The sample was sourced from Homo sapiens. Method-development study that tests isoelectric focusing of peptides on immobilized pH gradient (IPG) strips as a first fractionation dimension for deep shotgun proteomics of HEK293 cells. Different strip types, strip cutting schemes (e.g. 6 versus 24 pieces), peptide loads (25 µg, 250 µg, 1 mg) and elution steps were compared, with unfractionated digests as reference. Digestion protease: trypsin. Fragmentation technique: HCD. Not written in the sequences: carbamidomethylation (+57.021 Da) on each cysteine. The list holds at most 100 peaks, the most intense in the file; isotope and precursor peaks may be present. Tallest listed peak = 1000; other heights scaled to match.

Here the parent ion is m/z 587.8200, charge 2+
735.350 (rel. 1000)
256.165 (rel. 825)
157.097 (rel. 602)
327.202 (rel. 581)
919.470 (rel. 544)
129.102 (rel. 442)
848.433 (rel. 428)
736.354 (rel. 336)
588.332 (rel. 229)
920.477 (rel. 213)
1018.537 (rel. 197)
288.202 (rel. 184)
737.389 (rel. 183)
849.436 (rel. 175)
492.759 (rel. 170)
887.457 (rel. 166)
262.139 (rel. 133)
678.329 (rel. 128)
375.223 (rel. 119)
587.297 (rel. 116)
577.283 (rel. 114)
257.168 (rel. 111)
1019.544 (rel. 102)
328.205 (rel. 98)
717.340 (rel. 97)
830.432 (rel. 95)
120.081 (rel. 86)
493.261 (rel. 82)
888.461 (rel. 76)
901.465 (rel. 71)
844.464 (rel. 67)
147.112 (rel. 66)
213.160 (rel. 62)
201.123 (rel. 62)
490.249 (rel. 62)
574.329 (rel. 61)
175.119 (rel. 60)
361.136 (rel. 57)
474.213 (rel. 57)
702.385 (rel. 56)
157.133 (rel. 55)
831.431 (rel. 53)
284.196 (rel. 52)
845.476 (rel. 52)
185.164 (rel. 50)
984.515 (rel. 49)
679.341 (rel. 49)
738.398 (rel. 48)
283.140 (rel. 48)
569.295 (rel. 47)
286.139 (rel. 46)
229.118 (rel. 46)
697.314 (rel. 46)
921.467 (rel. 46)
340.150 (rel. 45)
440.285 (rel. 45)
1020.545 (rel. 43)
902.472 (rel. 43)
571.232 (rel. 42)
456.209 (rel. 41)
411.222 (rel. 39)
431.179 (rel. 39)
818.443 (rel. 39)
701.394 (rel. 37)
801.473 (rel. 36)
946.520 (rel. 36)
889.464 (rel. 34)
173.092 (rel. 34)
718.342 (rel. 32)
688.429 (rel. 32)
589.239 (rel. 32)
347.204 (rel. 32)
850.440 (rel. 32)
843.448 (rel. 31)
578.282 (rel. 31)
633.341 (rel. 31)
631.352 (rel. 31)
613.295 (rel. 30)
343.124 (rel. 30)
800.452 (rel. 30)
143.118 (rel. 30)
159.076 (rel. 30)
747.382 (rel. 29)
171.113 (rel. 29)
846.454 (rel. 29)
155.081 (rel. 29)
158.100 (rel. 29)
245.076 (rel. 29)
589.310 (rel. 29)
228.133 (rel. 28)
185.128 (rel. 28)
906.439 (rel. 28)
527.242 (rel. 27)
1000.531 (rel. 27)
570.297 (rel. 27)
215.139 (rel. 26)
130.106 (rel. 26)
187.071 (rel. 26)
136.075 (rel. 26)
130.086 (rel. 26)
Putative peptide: (+43.01)-IVAIGTSDLDK
Confidence: 0.99
Next best: none in contention
Modified residues: carbamylation on the N-terminus
Precursor mass error: +1.1 ppm
Measured neutral mass: 1173.625 Da
Stretches of unproven order: none
Peak assignments: 147.11 y1 | 262.14 y2 | 375.22 y3 | 490.25 y4 | 577.28 y5 | 678.33 y6 | 735.35 y7 | 848.43 y8 | 919.47 y9 | 1018.54 y10 | 157.10 b1 | 256.17 b2 | 327.20 b3 | 440.29 b4 | 130.09 y1-NH3 | 717.34 y7-H2O | 901.47 y9-H2O | 1000.53 y10-H2O | 129.10 a1 | 143.12 internal VA-CO | 157.13 internal AI-CO | 159.08 internal GT | 171.11 internal VA | 185.13 internal AI | 201.12 internal DL-CO | 229.12 internal DL | 284.20 internal VAI | 361.14 internal GTSD | 431.18 internal SDLD | 130.11 a1 iso1 | 158.10 b1 iso1 | 257.17 b2 iso1 | 328.21 b3 iso1 | 578.28 y5 iso1 | 718.34 y7-H2O iso1 | 736.35 y7 iso1 | 849.44 y8 iso1 | 850.44 y8 iso2 | 902.47 y9-H2O iso1 | 920.48 y9 iso1 | 1019.54 y10 iso1 | 1020.55 y10 iso2